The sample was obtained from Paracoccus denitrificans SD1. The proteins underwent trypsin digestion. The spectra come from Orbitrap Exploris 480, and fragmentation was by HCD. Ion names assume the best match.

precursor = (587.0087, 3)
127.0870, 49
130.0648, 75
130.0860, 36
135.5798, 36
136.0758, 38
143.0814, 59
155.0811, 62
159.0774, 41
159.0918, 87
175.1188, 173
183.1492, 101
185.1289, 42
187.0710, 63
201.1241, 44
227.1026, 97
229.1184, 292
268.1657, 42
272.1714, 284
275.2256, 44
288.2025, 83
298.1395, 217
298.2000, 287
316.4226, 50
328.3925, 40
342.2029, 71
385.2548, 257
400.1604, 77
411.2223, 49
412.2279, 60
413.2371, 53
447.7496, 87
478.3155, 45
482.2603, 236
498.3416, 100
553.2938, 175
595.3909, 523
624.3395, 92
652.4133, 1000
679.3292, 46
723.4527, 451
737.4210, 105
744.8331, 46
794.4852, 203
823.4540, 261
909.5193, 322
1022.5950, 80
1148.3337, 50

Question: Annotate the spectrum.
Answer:
y1 +R: 175.1188
y2 +P: 272.1714
y3 +L: 385.2548
y4 +I: 498.3416
y5 +P: 595.3909
y5^2: 298.2000
y6 +G: 652.4133
y7 +A: 723.4527
y8 +A: 794.4852
y9 +D: 909.5193
y10 +I: 1022.5950
b2 +AA: 143.0814
b6: 553.2938
b7 +A: 624.3395
b8 +L: 737.4210
int(GP-CO): 127.0870
int(GP): 155.0811
int(DA-CO): 159.0774
int(AL): 185.1289
int(DA): 187.0710
int(ID-CO): 201.1241
int(PE): 227.1026
int(ID): 229.1184
int(GPI): 268.1657
int(APE): 298.1395
int(LID): 342.2029
int(PEAL): 411.2223
int(ALID): 413.2371
int(PEALA): 482.2603

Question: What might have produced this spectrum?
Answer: AAPEALALIDAAGPILPR
Certainty: 0.99
Other possibilities: none in contention

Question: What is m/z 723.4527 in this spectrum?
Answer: The signal at m/z 723.4527 corresponds to y7, namely the last 7 residues (AGPILPR), charge 1+.

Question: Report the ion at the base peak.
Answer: The peak at m/z 652.4133 comes from y6, that is, the last 6 residues (GPILPR), charge 1+.

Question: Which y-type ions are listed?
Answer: y1, y2, y3, y4, y5, y6, y7, y8, y9 and y10.

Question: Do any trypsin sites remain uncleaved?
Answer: Zero.